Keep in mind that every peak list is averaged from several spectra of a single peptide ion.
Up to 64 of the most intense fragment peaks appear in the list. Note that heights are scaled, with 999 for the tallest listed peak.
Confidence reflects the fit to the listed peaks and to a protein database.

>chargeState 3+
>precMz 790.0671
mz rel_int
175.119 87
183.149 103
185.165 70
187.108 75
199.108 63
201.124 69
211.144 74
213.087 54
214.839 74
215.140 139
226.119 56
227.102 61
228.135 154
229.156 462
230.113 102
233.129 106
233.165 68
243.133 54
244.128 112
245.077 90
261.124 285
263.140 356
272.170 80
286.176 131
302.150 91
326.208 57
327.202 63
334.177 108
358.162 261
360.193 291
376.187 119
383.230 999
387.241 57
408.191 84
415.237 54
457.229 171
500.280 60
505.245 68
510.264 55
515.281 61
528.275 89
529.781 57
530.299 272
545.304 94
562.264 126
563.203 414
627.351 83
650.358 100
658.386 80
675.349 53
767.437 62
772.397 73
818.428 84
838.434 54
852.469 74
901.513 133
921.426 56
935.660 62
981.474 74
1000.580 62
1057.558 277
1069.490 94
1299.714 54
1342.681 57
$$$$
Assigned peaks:
ion	m/z
y1 +R	175.119
y5	545.304
y6 +L	658.386
y8 +DK	901.513
y9 +V	1000.580
y12 +PMA	1299.714
y12++	650.358
b8	1069.490
y5-NH3	528.275
a2	233.165
Top candidate: FLWQHNQDPMAVDKLAEGIR
Match probability: 90%
Modified residues: none; Calculated monoisotopic mass: 2367.1794 Da; Explained intensity: 11%; Cleavages seen: 6 of 19; Taxon: Escherichia coli; Stretches of unproven order: F1-D8, P9-A11, D13-K14, A16-I19

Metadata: The analysed material came from Escherichia coli. The fragmentation method was HCD.